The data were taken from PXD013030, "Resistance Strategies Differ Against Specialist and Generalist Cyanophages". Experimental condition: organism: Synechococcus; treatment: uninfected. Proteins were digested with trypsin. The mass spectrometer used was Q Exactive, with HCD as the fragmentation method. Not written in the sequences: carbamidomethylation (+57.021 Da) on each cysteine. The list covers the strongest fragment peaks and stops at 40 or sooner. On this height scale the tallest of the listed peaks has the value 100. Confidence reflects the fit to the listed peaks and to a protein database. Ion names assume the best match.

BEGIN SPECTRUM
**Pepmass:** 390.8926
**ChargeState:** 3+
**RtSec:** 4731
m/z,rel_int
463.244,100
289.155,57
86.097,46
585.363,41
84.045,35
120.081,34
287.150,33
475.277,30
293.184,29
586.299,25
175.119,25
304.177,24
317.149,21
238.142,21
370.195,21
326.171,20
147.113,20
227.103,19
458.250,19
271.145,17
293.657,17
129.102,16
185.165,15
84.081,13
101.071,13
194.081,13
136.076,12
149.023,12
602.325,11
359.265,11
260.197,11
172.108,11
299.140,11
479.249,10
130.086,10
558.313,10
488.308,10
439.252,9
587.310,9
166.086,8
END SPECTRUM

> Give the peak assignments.
imm E-H2O: 84.045
imm K-NH3: 84.081
imm L/I: 86.097
imm Q: 101.071
imm F: 120.081
y1-H2O: 129.102
y1-NH3: 130.086
y1: 147.113
y2: 260.197
b2-NH3: 287.150
y5^2: 293.184
b5^2: 293.657
b2: 304.177
int PEV: 326.171
y3: 359.265
int PEVL: 439.252
b4: 458.250
y4: 488.308
y5: 585.363

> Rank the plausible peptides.
FRPGQPEVLK [firm, 99%]

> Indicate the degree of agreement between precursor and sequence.
Calculated m/z: 390.8925; error: +0.2 ppm.